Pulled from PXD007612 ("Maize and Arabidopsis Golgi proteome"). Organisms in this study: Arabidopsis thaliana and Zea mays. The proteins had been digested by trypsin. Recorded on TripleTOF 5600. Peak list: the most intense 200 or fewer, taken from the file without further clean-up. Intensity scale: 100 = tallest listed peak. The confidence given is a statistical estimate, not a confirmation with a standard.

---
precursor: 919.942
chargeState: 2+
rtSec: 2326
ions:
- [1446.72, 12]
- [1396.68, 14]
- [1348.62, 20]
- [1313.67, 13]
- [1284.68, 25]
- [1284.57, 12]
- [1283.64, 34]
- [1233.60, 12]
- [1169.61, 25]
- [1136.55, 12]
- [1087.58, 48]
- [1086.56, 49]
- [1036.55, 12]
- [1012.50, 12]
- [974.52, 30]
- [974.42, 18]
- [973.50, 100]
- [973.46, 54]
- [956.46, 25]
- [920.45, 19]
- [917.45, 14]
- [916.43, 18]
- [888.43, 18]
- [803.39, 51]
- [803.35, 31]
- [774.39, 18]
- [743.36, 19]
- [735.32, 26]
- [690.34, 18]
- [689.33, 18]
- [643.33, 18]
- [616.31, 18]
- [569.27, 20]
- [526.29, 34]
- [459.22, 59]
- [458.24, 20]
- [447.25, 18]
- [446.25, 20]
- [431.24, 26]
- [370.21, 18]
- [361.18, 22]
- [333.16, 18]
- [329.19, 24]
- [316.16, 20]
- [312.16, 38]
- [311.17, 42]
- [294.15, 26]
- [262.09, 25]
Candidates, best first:
- LAGSYNM[+15.9949]LGLNYYTSR: highly likely
PTMs: oxidation on M7
Formula: C81H123N21O26S
Theoretical neutral mass: 1837.8669 Da
Intensity explained: 34%
Residues whose order the peaks leave open: L1-S4, Y5-N6, Y13-R16
Peaks accounted for: b4-18 = 311.17, b4 = 329.19, int M[+15.9949]LGL = 431.24, y5 = 689.33, b7-18 = 735.32, y6 = 803.35, y7 = 916.43, y8-17 = 956.46, y8 = 973.46, b10 = 1036.55, y9 = 1086.56, y10-64 = 1169.61, y10 = 1233.60, y11-64 = 1283.64, b12 = 1313.67, y12-64 = 1446.72